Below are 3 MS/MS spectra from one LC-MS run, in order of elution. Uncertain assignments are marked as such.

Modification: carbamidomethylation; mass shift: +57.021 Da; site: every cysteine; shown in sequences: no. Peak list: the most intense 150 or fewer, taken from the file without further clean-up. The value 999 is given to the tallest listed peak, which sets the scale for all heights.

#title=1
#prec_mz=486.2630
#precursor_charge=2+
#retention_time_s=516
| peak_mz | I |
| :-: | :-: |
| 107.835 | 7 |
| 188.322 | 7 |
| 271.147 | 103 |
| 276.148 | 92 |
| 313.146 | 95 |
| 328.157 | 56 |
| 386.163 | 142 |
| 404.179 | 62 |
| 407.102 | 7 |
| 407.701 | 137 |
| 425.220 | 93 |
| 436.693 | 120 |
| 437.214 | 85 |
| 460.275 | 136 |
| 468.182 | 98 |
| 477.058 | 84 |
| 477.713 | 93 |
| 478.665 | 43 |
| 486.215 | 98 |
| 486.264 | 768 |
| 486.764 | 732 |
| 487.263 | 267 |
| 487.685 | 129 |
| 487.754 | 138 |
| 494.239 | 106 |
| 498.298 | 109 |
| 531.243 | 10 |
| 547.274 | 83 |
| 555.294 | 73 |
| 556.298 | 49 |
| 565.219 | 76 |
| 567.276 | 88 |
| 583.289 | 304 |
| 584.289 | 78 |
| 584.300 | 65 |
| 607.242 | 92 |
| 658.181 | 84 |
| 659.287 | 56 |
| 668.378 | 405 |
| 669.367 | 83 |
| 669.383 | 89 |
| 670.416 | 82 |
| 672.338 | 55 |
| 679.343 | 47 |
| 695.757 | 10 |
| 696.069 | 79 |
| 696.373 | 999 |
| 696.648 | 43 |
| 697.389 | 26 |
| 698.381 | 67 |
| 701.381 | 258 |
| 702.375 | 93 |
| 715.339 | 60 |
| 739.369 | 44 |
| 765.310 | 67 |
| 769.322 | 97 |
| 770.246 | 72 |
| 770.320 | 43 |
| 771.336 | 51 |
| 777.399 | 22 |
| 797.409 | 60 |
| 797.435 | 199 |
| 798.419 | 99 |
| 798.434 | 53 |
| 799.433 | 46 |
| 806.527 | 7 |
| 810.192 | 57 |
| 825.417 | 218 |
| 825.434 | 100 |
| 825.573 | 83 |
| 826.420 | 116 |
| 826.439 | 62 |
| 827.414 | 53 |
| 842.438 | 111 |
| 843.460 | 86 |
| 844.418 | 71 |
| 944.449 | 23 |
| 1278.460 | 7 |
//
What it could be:
#1 NRPGSALEK [85%]
#2 something else [15%]
Matched intensity: 55%; Taxon: Homo sapiens; Order not shown by the fragments: N1-R2, P3-G4
Explained peaks: b2 = 271.147; y2 = 276.148; int(PGSA) = 313.146; b4 = 425.220; y4 = 460.275; parent++ = 486.264; parent++ 13C = 486.764; parent++ 13C2 = 487.263; b5-H2O = 494.239; a6 = 555.294; a6 13C = 556.298; b6 = 583.289; b6 13C = 584.289; a7 = 668.378; a7 13C = 669.383; b7-NH3 = 679.343; b7 = 696.373; y7 = 701.381; b8 = 825.417; b8 13C = 826.420

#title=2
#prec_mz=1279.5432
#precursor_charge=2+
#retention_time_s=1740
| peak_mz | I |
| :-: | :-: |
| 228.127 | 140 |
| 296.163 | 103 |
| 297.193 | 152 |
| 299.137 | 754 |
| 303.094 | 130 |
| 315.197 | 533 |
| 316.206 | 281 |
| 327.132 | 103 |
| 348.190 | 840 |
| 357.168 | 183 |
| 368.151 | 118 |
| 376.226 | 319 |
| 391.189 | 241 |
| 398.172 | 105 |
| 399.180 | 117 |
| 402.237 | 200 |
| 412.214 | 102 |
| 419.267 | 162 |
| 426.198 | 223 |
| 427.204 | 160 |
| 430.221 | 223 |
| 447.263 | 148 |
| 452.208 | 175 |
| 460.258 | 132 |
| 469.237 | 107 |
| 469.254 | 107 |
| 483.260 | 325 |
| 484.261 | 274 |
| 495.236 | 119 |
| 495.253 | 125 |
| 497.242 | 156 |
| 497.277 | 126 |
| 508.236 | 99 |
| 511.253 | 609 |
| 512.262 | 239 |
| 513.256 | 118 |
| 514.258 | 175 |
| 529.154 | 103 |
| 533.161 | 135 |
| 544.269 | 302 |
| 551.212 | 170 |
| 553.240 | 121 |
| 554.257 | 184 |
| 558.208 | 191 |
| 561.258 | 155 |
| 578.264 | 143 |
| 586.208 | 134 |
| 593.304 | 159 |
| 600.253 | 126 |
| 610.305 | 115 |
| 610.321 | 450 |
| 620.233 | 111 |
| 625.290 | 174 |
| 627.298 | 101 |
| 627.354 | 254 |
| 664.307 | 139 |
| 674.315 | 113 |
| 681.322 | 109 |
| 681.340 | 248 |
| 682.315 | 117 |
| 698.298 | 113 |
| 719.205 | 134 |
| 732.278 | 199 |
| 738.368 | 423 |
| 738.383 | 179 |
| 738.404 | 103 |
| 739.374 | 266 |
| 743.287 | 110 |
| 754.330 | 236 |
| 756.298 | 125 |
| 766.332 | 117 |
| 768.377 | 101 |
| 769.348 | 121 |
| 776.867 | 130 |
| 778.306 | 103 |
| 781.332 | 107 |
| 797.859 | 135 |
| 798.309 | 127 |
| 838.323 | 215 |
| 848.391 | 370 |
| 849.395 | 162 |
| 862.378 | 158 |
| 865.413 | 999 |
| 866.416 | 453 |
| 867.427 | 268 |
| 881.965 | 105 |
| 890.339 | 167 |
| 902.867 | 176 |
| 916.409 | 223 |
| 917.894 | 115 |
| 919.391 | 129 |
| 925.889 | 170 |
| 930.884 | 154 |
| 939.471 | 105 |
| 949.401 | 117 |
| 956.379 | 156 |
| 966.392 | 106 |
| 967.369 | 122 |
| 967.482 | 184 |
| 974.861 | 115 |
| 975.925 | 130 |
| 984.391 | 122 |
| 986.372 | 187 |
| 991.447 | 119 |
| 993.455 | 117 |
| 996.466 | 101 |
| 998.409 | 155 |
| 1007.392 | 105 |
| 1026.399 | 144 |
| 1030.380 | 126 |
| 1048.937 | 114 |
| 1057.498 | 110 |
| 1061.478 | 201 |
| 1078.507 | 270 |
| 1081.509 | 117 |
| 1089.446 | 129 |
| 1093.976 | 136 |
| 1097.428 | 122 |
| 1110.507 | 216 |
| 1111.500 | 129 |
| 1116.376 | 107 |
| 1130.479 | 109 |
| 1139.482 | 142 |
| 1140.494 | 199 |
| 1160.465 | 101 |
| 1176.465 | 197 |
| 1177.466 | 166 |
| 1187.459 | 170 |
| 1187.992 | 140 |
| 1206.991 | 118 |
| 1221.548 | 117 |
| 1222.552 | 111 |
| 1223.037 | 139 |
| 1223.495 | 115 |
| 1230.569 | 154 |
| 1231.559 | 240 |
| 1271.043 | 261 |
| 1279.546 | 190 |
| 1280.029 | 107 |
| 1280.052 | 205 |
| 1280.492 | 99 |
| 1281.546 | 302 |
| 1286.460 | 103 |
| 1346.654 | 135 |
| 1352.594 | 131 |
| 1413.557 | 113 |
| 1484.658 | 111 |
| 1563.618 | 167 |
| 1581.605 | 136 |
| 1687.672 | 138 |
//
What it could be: no peptide assigned

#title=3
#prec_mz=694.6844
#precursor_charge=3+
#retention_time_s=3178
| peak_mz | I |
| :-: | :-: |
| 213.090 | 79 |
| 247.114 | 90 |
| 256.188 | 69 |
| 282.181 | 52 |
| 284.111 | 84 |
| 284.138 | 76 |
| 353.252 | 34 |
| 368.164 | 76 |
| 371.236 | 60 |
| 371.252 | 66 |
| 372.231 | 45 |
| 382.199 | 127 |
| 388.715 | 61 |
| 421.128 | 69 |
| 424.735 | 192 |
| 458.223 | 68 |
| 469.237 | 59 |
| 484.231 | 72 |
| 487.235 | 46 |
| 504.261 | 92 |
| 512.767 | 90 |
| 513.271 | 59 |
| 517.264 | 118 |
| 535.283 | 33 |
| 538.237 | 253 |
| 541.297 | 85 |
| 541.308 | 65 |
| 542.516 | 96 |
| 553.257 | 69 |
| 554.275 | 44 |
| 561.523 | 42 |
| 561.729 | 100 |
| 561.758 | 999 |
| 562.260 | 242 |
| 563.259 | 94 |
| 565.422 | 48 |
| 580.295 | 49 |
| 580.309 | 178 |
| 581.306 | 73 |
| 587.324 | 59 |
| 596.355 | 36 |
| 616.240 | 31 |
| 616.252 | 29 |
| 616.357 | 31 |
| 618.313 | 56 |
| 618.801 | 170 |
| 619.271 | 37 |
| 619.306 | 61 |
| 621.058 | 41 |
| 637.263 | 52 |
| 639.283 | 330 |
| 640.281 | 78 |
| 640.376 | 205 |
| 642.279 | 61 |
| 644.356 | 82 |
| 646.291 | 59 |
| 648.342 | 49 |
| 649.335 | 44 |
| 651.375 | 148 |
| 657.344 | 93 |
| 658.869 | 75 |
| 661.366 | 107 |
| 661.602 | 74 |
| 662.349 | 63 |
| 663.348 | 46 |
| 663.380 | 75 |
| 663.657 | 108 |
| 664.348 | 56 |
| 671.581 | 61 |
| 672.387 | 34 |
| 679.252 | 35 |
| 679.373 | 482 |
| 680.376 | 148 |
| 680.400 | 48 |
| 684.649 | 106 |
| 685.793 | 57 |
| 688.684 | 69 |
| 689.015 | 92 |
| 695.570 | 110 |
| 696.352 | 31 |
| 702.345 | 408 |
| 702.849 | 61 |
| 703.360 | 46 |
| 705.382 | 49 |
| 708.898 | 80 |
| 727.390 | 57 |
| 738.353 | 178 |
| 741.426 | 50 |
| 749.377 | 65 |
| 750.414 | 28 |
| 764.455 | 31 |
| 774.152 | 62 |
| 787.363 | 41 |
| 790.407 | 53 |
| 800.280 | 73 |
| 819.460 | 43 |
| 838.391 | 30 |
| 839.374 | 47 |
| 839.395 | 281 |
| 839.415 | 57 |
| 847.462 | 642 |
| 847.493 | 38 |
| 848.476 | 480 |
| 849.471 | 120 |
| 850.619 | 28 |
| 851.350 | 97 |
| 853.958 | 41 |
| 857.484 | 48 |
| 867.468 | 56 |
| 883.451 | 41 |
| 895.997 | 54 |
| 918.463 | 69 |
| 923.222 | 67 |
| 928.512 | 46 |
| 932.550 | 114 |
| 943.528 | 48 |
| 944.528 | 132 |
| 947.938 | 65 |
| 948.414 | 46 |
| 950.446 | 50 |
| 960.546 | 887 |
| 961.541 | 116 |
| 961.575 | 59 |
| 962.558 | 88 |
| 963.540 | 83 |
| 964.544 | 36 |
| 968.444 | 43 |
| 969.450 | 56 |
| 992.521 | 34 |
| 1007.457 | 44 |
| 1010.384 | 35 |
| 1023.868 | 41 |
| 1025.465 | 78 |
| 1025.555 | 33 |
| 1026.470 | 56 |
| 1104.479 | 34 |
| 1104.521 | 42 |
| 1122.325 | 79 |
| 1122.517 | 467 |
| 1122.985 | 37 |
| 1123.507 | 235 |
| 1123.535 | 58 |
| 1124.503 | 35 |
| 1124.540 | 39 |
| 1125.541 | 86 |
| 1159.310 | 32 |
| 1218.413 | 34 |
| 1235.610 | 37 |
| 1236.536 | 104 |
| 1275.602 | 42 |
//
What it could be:
#1 PLSPANVPALPGETVTS[+79.9663]PVR [90%]
Matched intensity: 51%; Order not shown by the fragments: P1-N6, P8-A9, P18-R20
Explained peaks: int(PAL) = 282.181; y3 = 371.236; y10-H3PO4++ = 512.767; y10-H3PO4++ 13C = 513.271; y4 = 538.237; y5-H3PO4 = 541.308; y10-NH3++ = 553.257; y10++ = 561.758; y10++ 13C = 562.260; b6 = 580.309; b6 13C = 581.306; y11++ = 618.313; y5 = 639.283; y5 13C = 640.281; y6-H3PO4 = 640.376; a7 = 651.375; b7-H2O = 661.366; b7-NH3 = 662.349; b7-NH3 13C = 663.348; b7 = 679.373; b7 13C = 680.376; parent-H2O+++ = 688.684; parent-H2O+++ 13C = 689.015; y13++ = 702.345; y13++ 13C = 702.849; y6 = 738.353; y7-H3PO4 = 741.426; y7 = 839.395; b9 = 847.462; a10 = 932.550; b10-NH3 = 943.528; y8-H2O = 950.446; b10 = 960.546; b10 13C = 961.541; y8 = 968.444; y9-H2O = 1007.457; y9 = 1025.465; y9 13C = 1026.470; y10-H2O = 1104.521; y10 = 1122.517; y11 = 1235.610

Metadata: The analysed material came from Homo sapiens. Digestion enzyme: trypsin. Recorded on autoflex.